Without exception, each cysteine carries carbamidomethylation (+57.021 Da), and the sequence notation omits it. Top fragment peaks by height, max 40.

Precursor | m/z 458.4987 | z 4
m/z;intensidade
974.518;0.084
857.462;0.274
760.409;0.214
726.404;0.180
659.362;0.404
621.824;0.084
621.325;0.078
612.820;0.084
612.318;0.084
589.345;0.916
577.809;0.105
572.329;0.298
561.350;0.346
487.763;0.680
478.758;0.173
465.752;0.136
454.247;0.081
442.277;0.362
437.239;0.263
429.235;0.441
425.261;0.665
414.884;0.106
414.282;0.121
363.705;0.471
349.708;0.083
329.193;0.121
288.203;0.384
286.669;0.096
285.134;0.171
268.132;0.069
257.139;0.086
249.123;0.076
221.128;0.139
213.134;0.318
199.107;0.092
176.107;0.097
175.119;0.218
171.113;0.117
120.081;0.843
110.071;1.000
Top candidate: RTALFHFTPTSFHLR
Confidence: 99%
Modifications: none | Error: -1.8 ppm | Measured neutral mass: 1829.966 Da | Stretches of unproven order: R1-A3
Fragment annotation:
110.071  H immonium
120.081  F immonium
171.113  internal TP-CO
175.119  y1
199.107  internal TP
213.134  y3^2
221.128  internal FT-CO
249.123  internal FT
257.139  internal FH-CO
285.134  internal FH
286.669  y4^2
288.203  y2
329.193  b3
363.705  b6^2
414.282  a4
414.884  y10^3
425.261  y3
429.235  y7^2
437.239  b7^2
442.277  b4
454.247  p-NH3^4
478.758  b8-H2O^2
487.763  b8^2
561.350  a5
572.329  y4
577.809  b10-H2O^2
589.345  b5
612.820  y10-H2O^2
621.325  b11-H2O^2
621.824  y10^2
659.362  y5
726.404  b6
760.409  y6
857.462  y7
974.518  b8

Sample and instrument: Sample conditions: run type: standard. Fragmentation method: HCD. These are synthetic peptides, not a digest.